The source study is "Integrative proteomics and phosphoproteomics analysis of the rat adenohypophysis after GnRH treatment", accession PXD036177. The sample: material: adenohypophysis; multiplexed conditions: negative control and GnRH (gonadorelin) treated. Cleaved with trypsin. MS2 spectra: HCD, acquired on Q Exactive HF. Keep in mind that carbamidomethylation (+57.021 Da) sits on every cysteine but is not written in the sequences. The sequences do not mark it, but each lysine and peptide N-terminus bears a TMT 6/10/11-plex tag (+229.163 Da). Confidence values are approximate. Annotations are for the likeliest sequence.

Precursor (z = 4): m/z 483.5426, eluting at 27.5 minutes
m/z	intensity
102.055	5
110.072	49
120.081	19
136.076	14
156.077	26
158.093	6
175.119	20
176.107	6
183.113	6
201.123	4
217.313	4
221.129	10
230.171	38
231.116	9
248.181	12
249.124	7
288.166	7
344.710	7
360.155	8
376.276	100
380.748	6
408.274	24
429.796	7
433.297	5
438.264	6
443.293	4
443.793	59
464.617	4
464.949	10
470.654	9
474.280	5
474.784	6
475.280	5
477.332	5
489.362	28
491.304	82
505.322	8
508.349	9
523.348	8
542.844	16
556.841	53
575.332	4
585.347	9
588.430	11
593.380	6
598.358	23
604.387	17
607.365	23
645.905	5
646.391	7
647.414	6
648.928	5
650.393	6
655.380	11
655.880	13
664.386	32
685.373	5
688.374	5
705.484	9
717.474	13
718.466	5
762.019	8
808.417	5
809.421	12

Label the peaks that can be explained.
376.276 [y(1)]; 491.304 [y(2)]; 604.387 [y(3)]; 408.274 [b(3)(2+)]; 443.793 [b(4)(2+)]; 556.841 [b(6)(2+)]; 607.365 [b(7)(2+)]; 664.386 [b(8)(2+)]; 474.280 [y(2)-NH3]; 598.358 [b(7)-H2O(2+)]; 655.380 [b(8)-H2O(2+)]; 102.055 [immonium E]; 230.171 [tag ion]; 655.880 [b(8)-H2O(2+) isotope]

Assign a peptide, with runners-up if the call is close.
KVEAPETNIDK
Confidence in the match: 99%

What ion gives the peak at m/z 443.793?
m/z 443.793 represents b(4)(2+), namely the first 4 residues (KVEA), charge 2+.

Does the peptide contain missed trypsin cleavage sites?
No cut occurred after K1, so the count is 1.

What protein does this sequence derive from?
C3H1-type domain-containing protein (Zc3h11a, A0ABK0LL44), residues 323 to 333 (other genes whose proteins hold it: 1).